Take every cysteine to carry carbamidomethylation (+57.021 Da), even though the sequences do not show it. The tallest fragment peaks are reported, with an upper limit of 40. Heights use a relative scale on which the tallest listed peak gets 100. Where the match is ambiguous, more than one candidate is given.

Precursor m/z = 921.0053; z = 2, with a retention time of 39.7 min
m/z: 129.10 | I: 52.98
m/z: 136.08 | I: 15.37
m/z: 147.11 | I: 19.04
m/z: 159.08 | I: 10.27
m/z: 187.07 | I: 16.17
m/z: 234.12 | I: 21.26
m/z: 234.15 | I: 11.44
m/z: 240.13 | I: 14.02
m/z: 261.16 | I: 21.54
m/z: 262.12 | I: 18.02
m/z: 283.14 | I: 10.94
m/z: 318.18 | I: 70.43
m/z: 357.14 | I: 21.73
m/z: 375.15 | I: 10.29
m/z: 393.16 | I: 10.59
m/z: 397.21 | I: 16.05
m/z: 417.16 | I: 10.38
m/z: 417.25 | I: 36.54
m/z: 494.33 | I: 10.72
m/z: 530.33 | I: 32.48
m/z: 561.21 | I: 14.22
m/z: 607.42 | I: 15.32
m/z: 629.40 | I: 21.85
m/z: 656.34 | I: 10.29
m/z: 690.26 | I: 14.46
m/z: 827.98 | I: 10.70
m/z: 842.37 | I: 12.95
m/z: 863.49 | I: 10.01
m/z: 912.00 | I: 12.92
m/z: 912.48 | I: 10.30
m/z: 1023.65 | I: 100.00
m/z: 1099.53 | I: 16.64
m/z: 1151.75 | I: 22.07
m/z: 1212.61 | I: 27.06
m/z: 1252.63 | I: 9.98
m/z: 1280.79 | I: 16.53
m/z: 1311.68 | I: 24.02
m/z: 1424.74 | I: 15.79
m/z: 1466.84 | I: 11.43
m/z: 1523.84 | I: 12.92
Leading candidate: DASTGEEKPLAIVLVGNK (0.99)
PTMs: none
Mass error: +1.0 ppm
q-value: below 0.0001
Neutral mass: 1839.996 Da
Peak labels:
m/z: 129.10 | I: 52.98 y(1)-H2O
m/z: 136.08 | I: 15.37 unknown
m/z: 147.11 | I: 19.04 y(1)
m/z: 159.08 | I: 10.27 a(2)
m/z: 187.07 | I: 16.17 b(2)
m/z: 234.12 | I: 21.26 unknown
m/z: 234.15 | I: 11.44 unknown
m/z: 240.13 | I: 14.02 unknown
m/z: 261.16 | I: 21.54 y(2)
m/z: 262.12 | I: 18.02 unknown
m/z: 283.14 | I: 10.94 unknown
m/z: 318.18 | I: 70.43 y(3)
m/z: 357.14 | I: 21.73 b(4)-H2O
m/z: 375.15 | I: 10.29 b(4)
m/z: 393.16 | I: 10.59 unknown
m/z: 397.21 | I: 16.05 unknown
m/z: 417.16 | I: 10.38 int(TGEE)
m/z: 417.25 | I: 36.54 y(4)
m/z: 494.33 | I: 10.72 int(PLAIV)
m/z: 530.33 | I: 32.48 y(5)
m/z: 561.21 | I: 14.22 b(6)
m/z: 607.42 | I: 15.32 int(PLAIVL)
m/z: 629.40 | I: 21.85 y(6)
m/z: 656.34 | I: 10.29 b(13)++
m/z: 690.26 | I: 14.46 b(7)
m/z: 827.98 | I: 10.70 y(16)++
m/z: 842.37 | I: 12.95 unknown
m/z: 863.49 | I: 10.01 y(17)++
m/z: 912.00 | I: 12.92 p-H2O++
m/z: 912.48 | I: 10.30 p-NH3++
m/z: 1023.65 | I: 100.00 y(10)
m/z: 1099.53 | I: 16.64 b(11)
m/z: 1151.75 | I: 22.07 y(11)
m/z: 1212.61 | I: 27.06 b(12)
m/z: 1252.63 | I: 9.98 unknown
m/z: 1280.79 | I: 16.53 y(12)
m/z: 1311.68 | I: 24.02 b(13)
m/z: 1424.74 | I: 15.79 unknown
m/z: 1466.84 | I: 11.43 y(14)
m/z: 1523.84 | I: 12.92 b(15)

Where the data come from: Sample origin: Giardia duodenalis assemblage B. The sample: strain: WBC6; material: trophozoites; genotype: wild type (untransfected); medium: modified TYI-S-33. Digestion: trypsin. Note that the data were acquired on Q Exactive HF with HCD fragmentation.